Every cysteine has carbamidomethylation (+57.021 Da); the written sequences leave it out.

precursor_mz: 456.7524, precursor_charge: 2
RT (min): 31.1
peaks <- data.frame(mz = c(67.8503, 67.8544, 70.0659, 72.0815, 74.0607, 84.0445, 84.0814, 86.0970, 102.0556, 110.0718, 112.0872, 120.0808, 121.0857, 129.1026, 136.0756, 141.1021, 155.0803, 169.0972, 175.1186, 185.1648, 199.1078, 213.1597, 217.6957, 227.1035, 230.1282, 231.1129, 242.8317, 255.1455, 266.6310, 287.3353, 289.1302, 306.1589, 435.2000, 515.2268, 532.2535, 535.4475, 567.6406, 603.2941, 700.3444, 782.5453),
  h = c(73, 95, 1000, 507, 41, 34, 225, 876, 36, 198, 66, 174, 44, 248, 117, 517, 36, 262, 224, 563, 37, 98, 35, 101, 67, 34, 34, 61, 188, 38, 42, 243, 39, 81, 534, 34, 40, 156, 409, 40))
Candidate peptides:
- VIPAPEMR (prob. 0.99)
PTMs: none
Calculated mass: 911.4899 Da
Error: +0.4 ppm
Cleavages seen: 6 of 7
Order taken from the database: V1-I2
Explained peaks:
70.0659	P immonium
72.0815	V immonium
84.0445	E-H2O immonium
86.0970	L/I immonium
102.0556	E immonium
112.0872	R-NH3 immonium
141.1021	internal PA-CO
169.0972	internal PA
175.1186	y1
185.1648	a2
199.1078	internal PE-CO
213.1597	b2
227.1035	internal PE
266.6310	y4++
289.1302	y2-NH3
306.1589	y2
435.2000	y3
515.2268	y4-NH3
532.2535	y4
603.2941	y5
700.3444	y6

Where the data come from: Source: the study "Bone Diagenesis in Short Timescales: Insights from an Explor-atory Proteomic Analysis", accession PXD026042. The sample was sourced from Rattus rattus. Recorded for this sample: material: limb bone; extract: acid-insoluble guanidine hydrochloride extract. For digestion, trypsin was used. The instrument used was Q Exactive HF.